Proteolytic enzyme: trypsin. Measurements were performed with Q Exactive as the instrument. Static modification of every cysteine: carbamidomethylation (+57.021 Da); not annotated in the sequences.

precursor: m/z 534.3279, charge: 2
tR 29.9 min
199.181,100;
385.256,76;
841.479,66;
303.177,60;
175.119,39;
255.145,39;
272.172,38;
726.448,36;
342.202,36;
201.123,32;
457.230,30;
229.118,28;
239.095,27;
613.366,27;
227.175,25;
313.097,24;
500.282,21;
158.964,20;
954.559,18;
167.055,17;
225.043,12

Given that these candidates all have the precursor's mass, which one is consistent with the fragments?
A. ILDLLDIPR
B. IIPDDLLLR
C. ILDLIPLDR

Option: A; peptide: ILDLLDIPR. Counting the matched b and y ions gives 10 for A, 4 for B and 8 for C.

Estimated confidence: secure, 99%
What each peak is: 175.119 is y1 | 272.172 is y2 | 385.256 is y3 | 500.282 is y4 | 613.366 is y5 | 726.448 is y6 | 841.479 is y7 | 954.559 is y8 | 227.175 is b2 | 342.202 is b3 | 255.145 is y2-17 | 199.181 is a2 | 201.123 is int. LD-28 | 229.118 is int. LD | 457.230 is int. DLLD